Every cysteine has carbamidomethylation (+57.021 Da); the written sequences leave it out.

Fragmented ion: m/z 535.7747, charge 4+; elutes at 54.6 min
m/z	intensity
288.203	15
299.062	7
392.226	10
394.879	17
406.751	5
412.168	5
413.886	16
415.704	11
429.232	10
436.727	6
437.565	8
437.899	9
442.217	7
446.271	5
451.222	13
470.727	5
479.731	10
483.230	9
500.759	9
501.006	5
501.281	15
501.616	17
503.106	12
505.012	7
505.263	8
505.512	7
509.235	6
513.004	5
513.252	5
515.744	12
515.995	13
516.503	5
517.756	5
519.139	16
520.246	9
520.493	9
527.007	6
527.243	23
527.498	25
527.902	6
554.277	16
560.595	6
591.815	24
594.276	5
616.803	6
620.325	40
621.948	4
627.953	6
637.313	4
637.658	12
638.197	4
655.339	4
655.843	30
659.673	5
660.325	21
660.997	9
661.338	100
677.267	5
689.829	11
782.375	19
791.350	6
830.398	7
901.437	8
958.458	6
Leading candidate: SAASREDLAGPDIGASPQGGRK
Certainty: very likely, 90%
Modified residues: none
Molecular formula: C87H146N30O33
Mass error: +1.3 ppm
Bonds covered: 6 of 21
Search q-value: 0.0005
Source protein: Ras-specific guanine nucleotide-releasing factor RalGPS2 (Ralgps2, Q9ERD6)
Position in protein: 293-314
Fragment annotation: 394.879 is y12+++ | 413.886 is y13+++ | 415.704 is b8++ | 429.232 is y9++ | 437.565 is y14+++ | 437.899 is y14+++ isotope | 442.217 is b9-H2O++ | 451.222 is b9++ | 470.727 is b10-H2O++ | 479.731 is b10++ | 591.815 is y12++ | 620.325 is y13++ | 637.658 is y19+++ | 655.843 is y14++ | 661.338 is y20+++ | 830.398 is b8 | 901.437 is b9 | 958.458 is b10

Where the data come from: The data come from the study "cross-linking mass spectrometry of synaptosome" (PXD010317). The sample was sourced from Mus musculus. Recorded for this sample: run type: fraction series; strain: C57BL/6; material: hippocampus; extract: synaptosome fraction; treatment: DSSO cross-linking; fraction: SCX fraction 17. Proteolysis was carried out with trypsin. For these measurements the instrument was LTQ Orbitrap Elite and fragmentation was done by CID.